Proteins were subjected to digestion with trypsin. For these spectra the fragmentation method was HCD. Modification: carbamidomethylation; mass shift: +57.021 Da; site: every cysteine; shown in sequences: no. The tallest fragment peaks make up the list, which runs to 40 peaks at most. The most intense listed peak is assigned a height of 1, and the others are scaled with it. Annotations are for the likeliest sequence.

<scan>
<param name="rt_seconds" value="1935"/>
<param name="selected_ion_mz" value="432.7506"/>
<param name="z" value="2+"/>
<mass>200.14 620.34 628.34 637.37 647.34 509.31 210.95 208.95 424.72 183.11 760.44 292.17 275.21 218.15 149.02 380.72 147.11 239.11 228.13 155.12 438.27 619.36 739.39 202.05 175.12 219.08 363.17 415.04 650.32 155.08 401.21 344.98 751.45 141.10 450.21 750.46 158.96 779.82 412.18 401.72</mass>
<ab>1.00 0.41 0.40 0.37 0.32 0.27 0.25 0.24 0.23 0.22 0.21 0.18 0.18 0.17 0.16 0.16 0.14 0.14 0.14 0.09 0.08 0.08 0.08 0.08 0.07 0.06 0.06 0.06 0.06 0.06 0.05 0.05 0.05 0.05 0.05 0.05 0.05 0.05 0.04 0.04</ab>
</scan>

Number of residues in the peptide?
Peptide length = 7 residues.

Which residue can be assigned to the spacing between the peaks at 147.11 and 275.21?
Subtraction gives 128.10, which matches the residue mass of lysine (K) (128.09).

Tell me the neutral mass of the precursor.
863.487 Da, calculated as (m/z − 1.00728) × 2.

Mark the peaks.
200.14 = a2, 620.34 = y5-NH3, 637.37 = y5, 509.31 = y4, 292.17 = internal YK, 275.21 = y2, 147.11 = y1, 228.13 = b2, 438.27 = y3, 363.17 = internal QAY, 750.46 = y6

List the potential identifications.
* NIQAYKK | 99%

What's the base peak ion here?
m/z 200.14 represents a2, namely the first 2 residues (NI), charge 1+, minus CO.

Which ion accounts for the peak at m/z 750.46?
m/z 750.46: y6, the last 6 residues (IQAYKK), charge 1+.